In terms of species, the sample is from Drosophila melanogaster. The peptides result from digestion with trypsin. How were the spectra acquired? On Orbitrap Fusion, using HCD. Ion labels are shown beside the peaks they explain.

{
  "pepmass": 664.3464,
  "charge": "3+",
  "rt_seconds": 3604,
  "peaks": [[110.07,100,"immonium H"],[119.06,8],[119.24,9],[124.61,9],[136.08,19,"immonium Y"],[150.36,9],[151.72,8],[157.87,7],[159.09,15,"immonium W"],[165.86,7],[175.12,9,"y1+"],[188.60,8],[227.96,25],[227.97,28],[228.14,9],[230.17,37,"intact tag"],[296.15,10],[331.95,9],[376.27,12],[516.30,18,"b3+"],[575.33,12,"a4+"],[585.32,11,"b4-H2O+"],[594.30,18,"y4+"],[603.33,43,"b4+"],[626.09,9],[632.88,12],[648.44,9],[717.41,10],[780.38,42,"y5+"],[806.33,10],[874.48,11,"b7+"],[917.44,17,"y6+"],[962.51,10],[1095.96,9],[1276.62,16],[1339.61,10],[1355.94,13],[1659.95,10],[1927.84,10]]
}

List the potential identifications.
[TMT6plex]-ASQSIGTSIHWYQQR
How sure: 99%

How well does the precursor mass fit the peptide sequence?
-2.5 ppm, based on a calculated m/z of 664.3481.

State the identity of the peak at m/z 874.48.
It is b7+ at m/z 874.48: the first 7 residues (ASQSIGT), charge 1+.

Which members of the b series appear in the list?
b3, b4 and b7.